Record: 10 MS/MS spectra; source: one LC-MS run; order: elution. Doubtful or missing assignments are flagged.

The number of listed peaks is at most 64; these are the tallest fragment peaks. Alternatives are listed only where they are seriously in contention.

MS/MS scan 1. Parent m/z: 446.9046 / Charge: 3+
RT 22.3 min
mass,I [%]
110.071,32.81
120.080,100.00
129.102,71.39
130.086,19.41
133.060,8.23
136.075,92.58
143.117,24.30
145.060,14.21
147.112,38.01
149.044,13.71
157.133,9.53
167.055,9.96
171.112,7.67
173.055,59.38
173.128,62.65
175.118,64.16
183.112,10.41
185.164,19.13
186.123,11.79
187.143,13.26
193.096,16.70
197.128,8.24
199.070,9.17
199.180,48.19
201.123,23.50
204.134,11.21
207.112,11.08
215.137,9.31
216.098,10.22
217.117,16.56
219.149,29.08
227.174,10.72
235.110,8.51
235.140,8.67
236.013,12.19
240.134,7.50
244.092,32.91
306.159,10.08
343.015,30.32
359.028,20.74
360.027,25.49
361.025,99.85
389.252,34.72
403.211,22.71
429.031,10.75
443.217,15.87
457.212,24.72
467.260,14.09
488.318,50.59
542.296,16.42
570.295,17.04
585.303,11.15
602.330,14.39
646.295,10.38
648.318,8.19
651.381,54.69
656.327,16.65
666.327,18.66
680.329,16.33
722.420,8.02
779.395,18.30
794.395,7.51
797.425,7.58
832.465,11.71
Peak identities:
175.118,y1 +R
306.159,y2 +M
443.217,y3 +H
656.327,y5 +NV
457.212,b4
570.295,b5 +I
797.425,b7 +LN
110.071,H immonium
Suggested sequence: GRDQILNVHMR [probable, 90%]
Mods: none; Formula: C55H95N21O16S; Theoretical neutral mass: 1337.6986 Da; Explained intensity: 12%; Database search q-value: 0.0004

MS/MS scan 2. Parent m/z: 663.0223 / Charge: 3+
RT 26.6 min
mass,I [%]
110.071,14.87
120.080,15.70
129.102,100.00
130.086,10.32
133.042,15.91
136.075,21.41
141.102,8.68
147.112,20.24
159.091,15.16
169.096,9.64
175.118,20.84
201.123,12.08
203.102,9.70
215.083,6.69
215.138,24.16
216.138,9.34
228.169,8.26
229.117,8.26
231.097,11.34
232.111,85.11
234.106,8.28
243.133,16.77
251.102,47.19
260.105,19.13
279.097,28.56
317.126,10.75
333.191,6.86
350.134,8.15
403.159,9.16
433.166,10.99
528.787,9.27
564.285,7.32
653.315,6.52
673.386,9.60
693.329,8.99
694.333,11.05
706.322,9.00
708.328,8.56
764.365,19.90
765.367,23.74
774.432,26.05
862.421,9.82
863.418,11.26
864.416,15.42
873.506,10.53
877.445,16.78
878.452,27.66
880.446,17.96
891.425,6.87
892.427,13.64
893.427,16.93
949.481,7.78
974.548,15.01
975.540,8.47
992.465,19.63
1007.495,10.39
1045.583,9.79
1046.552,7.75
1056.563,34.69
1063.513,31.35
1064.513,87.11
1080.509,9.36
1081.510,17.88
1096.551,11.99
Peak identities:
175.118,y1 +R
1056.563,y9
528.787,y9(2+)
880.446,y15(2+)
228.169,b2 +VK
Suggested sequence: VKMEIDSKPEALDKLDR [uncertain, 60%]; none of these [uncertain, 40%]
Likely also present: DYATVTGEQIVK (2+), giving y1 147.112, b2 279.097, b3 350.134, y6 673.386, y7 774.432, y8 873.506, y9 974.548, y10 1045.583

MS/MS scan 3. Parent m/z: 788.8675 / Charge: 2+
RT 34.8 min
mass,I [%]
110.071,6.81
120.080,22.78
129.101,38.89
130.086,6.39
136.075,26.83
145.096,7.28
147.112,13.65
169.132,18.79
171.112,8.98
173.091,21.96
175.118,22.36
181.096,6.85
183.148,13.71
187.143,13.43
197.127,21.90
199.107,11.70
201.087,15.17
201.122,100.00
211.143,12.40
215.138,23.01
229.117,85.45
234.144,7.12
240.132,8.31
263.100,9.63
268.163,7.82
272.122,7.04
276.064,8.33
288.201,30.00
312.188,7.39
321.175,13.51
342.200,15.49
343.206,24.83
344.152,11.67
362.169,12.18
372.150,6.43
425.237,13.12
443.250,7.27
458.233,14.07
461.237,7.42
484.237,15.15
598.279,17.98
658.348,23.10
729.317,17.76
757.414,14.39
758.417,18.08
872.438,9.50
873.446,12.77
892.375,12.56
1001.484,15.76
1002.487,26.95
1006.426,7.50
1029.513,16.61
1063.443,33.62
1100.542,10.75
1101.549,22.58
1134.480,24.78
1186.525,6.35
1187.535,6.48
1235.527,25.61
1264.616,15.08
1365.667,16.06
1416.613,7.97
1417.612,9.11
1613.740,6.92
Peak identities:
147.112,y1 +K
234.144,y2 +S
321.175,y3 +S
484.237,y4 +Y
598.279,y5 +N
729.317,y6 +M
892.375,y7 +Y
1006.426,y8 +N
1063.443,y9 +G
1134.480,y10 +A
1235.527,y11 +T
229.117,b2 +DI
342.200,b3 +L
443.250,b4 +T
129.101,y1-H2O
130.086,y1-NH3
425.237,b4-H2O
201.122,a2
145.096,TA-CO internal
173.091,TA internal
187.143,LT-CO internal
197.127,LT-H2O internal
215.138,LT internal
344.152,TAGN internal
136.075,Y immonium
Suggested sequence: DILTAGNYMNYSSK [secure, 99%]
Mods: none; Formula: C68H105N17O24S; Theoretical neutral mass: 1575.7239 Da; Explained intensity: 53%; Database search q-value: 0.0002
Likely also present: LPTYVEDVPASDLR (2+), giving y1 175.118, b2 211.143, y2 288.201, b3 312.188, y6 658.348, y7 757.414, y8 872.438, y9 1001.484

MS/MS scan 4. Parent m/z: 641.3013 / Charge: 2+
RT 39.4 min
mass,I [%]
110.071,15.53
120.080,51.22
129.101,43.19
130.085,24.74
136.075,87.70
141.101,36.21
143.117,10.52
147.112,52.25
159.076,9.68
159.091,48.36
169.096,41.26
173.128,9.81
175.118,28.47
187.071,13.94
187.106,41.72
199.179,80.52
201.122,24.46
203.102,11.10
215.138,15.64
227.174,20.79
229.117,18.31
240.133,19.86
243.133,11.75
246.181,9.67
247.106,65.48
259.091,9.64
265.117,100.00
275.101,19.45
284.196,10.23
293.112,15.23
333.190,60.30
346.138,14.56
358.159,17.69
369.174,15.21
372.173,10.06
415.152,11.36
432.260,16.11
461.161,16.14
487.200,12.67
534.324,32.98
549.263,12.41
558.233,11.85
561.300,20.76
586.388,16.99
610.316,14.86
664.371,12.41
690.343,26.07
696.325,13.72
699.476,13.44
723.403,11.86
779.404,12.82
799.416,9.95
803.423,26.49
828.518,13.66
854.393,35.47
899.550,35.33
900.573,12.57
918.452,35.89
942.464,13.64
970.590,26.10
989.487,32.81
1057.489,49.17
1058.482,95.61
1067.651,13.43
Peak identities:
147.112,y1 +K
333.190,y2 +W
432.260,y3 +V
561.300,y4 +E
690.343,y5 +E
803.423,y6 +L
918.452,y7 +D
989.487,y8 +A
293.112,b2 +EY
129.101,y1-H2O
130.085,y1-NH3
275.101,b2-H2O
346.138,b3-H2O
461.161,b4-H2O
265.117,a2
358.159,DLE internal
372.173,LEE internal
487.200,DLEE internal
136.075,Y immonium
159.091,W immonium
Suggested sequence: EYADLEEVWK [secure, 99%]
Mods: none; Formula: C59H84N12O20; Theoretical neutral mass: 1280.5925 Da; Explained intensity: 40%; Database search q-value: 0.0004

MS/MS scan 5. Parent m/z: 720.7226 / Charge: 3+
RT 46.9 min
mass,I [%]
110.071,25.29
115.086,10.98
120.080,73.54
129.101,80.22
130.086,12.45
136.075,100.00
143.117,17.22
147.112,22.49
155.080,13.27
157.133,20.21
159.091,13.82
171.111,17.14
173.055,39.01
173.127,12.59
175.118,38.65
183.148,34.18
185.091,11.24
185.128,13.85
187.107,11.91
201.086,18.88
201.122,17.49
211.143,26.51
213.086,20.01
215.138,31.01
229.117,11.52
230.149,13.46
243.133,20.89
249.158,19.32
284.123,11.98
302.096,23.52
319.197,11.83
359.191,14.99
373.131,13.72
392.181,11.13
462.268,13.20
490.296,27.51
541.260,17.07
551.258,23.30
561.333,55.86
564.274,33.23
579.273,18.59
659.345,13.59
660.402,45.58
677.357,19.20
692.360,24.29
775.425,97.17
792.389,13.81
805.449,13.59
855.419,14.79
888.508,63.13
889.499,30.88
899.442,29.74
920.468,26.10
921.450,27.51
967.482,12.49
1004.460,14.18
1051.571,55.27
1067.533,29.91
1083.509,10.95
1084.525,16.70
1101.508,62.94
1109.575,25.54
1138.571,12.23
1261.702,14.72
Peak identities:
175.118,y1 +R
490.296,y4 +TTL
561.333,y5 +A
660.402,y6 +V
775.425,y7 +D
888.508,y8 +L
1051.571,y9 +Y
1261.702,y11 +PL
230.149,b2 +TK
359.191,b3 +E
899.442,b9
1109.575,b11 +PL
284.123,EPG internal
392.181,YLD internal
541.260,PGSLGE internal
136.075,Y immonium
Suggested sequence: TKEPGSLGEPLYLDVATTLR [secure, 99%]
Mods: none; Formula: C96H158N24O32; Theoretical neutral mass: 2159.1474 Da; Explained intensity: 37%; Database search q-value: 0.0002
Likely also present: GDEAFDIIMETAK (2+), giving y1 147.112, b2 173.055, b3 302.096, y3 319.197, b4 373.131, y5 579.273, y6 692.360, y7 805.449, y8 920.468, y9 1067.533, y10 1138.571

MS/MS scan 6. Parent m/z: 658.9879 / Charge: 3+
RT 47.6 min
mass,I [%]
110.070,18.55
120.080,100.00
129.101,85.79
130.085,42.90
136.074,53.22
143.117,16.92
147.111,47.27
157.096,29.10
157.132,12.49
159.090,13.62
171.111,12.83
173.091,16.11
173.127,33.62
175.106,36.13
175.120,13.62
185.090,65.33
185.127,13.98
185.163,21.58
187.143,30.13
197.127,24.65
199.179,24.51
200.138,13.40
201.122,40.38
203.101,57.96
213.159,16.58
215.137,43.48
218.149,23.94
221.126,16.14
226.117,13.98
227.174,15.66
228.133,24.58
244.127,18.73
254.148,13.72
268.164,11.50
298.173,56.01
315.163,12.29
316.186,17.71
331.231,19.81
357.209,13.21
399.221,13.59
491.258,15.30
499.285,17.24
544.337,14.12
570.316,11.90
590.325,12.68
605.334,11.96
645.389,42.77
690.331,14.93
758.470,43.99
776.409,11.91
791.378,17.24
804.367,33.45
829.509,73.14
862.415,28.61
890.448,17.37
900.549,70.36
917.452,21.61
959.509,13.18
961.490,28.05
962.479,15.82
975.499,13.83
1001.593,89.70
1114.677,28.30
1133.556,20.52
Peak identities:
147.111,y1 +K
791.378,y6
862.415,y7 +A
975.499,y8 +I
1133.556,y10 +SA
129.101,y1-H2O
130.085,y1-NH3
110.070,H immonium
136.074,Y immonium
Suggested sequence: NPDSDSIISAIAC(cam)AHLYK [probable, 90%]
Mods: carbamidomethylation on C13; Formula: C85H135N23O29S; Theoretical neutral mass: 1973.9517 Da; Explained intensity: 18%; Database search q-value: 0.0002

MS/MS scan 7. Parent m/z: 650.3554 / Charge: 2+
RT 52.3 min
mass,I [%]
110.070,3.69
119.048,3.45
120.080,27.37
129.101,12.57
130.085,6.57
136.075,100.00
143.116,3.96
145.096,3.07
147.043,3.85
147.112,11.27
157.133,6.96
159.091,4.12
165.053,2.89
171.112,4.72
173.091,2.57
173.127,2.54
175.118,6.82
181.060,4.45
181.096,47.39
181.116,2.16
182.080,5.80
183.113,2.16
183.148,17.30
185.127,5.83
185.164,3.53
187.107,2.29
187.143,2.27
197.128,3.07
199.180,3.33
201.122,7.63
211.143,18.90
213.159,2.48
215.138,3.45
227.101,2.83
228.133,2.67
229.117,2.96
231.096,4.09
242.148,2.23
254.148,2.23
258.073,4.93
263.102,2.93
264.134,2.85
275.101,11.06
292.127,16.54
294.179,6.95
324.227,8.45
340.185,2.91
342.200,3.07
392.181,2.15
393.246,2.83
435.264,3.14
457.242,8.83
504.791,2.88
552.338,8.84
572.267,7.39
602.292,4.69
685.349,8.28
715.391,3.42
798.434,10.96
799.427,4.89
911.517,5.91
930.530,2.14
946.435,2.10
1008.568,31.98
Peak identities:
147.112,y1 +K
294.179,y2 +F
457.242,y3 +Y
572.267,y4 +D
685.349,y5 +L
798.434,y6 +L
911.517,y7 +L
1008.568,y8 +P
504.791,y8(2+)
292.127,b2 +YQ
129.101,y1-H2O
130.085,y1-NH3
275.101,b2-NH3
264.134,a2
183.148,PL-CO internal
201.122,LD-CO internal
211.143,PL internal
229.117,LD internal
324.227,PLL internal
342.200,LLD internal
392.181,LDY internal
552.338,PLLLD internal
120.080,F immonium
136.075,Y immonium
Suggested sequence: YQPLLLDYFK [secure, 99%]
Mods: none; Formula: C65H94N12O16; Theoretical neutral mass: 1298.6911 Da; Explained intensity: 65%; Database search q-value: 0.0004

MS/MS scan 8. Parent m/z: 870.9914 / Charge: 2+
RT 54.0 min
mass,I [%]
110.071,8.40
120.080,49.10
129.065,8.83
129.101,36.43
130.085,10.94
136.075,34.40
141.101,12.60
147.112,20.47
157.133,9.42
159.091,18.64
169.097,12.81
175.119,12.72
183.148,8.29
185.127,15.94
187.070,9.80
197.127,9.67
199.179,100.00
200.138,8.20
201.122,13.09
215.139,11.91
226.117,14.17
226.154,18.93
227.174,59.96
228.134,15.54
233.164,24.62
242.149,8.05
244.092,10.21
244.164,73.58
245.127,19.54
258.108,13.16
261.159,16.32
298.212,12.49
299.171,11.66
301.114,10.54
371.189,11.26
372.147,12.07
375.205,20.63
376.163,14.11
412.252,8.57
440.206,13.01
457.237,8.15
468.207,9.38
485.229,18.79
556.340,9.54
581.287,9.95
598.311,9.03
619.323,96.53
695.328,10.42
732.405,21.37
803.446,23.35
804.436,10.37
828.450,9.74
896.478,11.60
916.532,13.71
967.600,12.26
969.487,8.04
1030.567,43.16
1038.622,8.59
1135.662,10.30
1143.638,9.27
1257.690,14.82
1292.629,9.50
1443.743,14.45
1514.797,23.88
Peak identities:
147.112,y1 +K
244.164,y2 +P
375.205,y3 +M
619.323,y5 +PF
732.405,y6 +L
803.446,y7 +A
916.532,y8 +L
1030.567,y9 +N
1143.638,y10 +I
1257.690,y11 +N
1443.743,y13 +GE
1514.797,y14 +A
227.174,b2 +II
298.212,b3 +A
598.311,b6 +GEN
129.101,y1-H2O
130.085,y1-NH3
226.154,y2-H2O
581.287,b6-NH3
199.179,a2
129.065,AG internal
157.133,IA-CO internal
185.127,IA internal
187.070,GE internal
200.138,NI-CO internal
228.134,NI internal
242.149,IAG internal
244.092,EN internal
245.127,PF internal
258.108,AGE internal
299.171,NLA internal
301.114,GEN internal
371.189,IAGE internal
372.147,AGEN internal
376.163,PFM internal
412.252,INLA internal
120.080,F immonium
Suggested sequence: IIAGENINLALPFMPK [secure, 99%]
Mods: none; Formula: C81H133N19O21S; Theoretical neutral mass: 1739.9644 Da; Explained intensity: 71%; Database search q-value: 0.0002

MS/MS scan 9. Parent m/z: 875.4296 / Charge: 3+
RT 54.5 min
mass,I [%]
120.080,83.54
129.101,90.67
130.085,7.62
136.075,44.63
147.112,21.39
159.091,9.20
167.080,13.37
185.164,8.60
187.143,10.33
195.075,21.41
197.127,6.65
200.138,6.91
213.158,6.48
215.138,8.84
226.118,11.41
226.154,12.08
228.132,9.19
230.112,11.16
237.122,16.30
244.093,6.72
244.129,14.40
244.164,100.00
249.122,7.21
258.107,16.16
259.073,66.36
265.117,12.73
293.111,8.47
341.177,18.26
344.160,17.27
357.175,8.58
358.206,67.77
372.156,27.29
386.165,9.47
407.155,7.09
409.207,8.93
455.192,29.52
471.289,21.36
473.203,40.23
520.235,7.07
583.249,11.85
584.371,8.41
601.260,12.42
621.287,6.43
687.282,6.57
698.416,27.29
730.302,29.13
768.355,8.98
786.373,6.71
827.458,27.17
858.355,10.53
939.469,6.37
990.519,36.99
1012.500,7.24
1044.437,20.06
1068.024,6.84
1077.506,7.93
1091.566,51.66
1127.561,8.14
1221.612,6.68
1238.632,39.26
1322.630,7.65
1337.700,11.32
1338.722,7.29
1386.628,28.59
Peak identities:
147.112,y1 +K
244.164,y2 +P
358.206,y3 +N
471.289,y4 +I
584.371,y5 +L
698.416,y6 +N
827.458,y7 +E
990.519,y8 +Y
1091.566,y9 +T
1238.632,y10 +F
1337.700,y11 +V
1012.500,y16(2+)
259.073,b2 +(pyro)-QM(ox)
372.156,b3 +L
473.203,b4 +T
601.260,b5 +Q
730.302,b6 +E
858.355,b7 +Q
1044.437,b8 +W
1386.628,b11 +DKV
129.101,y1-H2O
130.085,y1-NH3
226.154,y2-H2O
341.177,y3-NH3
1221.612,y10-NH3
939.469,y15-NH3(2+)
1068.024,y17-NH3(2+)
195.075,b2-CH4SO
409.207,b4-CH4SO
455.192,b4-H2O
583.249,b5-H2O
1322.630,b11-CH4SO
344.160,a3
187.143,LT-CO internal
197.127,LT-H2O internal
200.138,NL-CO internal
215.138,LT internal
228.132,NL internal
230.112,TQ internal
237.122,TY-CO internal
244.093,EN internal
244.129,DK internal
249.122,FT internal
258.107,QE internal
265.117,TY internal
293.111,YE internal
357.175,ENL internal
386.165,QEQ internal
407.155,YEN internal
520.235,YENL internal
120.080,F immonium
136.075,Y immonium
159.091,W immonium
Suggested sequence: (pyro)-QM(ox)LTQEQWDKVFTYENLINPK [secure, 99%]
Mods: cyclisation to pyroglutamate on the N-terminus and oxidation on M2; Formula: C119H178N28O37S; Theoretical neutral mass: 2623.2628 Da; Explained intensity: 93%; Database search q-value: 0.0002

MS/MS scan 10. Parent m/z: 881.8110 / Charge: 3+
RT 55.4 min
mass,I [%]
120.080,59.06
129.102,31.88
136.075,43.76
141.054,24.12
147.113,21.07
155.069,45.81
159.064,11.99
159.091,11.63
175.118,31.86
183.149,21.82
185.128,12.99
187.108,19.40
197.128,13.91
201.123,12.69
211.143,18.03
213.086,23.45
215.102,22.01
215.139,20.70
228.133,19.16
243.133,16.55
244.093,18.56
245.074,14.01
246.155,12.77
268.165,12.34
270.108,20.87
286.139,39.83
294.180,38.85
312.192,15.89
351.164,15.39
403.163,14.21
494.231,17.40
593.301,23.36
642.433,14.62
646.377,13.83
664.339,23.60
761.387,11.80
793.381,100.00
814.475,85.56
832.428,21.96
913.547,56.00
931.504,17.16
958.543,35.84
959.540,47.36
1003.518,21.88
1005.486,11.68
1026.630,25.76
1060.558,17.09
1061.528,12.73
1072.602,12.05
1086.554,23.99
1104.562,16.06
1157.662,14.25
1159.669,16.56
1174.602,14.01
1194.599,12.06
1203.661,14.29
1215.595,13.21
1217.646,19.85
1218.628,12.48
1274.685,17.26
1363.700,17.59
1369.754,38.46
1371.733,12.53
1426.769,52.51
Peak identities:
175.118,y1 +R
246.155,y2 +A
642.433,y6
814.475,y8 +GD
913.547,y9 +V
1026.630,y10 +L
1157.662,y11 +M
1369.754,y13 +PD
1426.769,y14 +G
494.231,b5
593.301,b6 +V
664.339,b7 +A
793.381,b8 +E
1003.518,b10 +PI
1104.562,b11 +T
1217.646,b12 +I
1274.685,b13 +G
1371.733,b14 +P
1086.554,b11-H2O
228.133,AGV internal
268.165,IGP internal
270.108,GPD internal
294.180,PIT-H2O internal
312.192,PIT internal
Suggested sequence: HEAGVVAEPITIGPDMLVGDVIALAR [secure, 99%]
Mods: none; Formula: C117H195N31O36S; Theoretical neutral mass: 2642.4102 Da; Explained intensity: 46%; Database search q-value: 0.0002

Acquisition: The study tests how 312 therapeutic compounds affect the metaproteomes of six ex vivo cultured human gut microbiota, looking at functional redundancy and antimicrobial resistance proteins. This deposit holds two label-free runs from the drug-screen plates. Enzyme: trypsin. The instrument in this experiment was Orbitrap Exploris 480; ions were fragmented by HCD.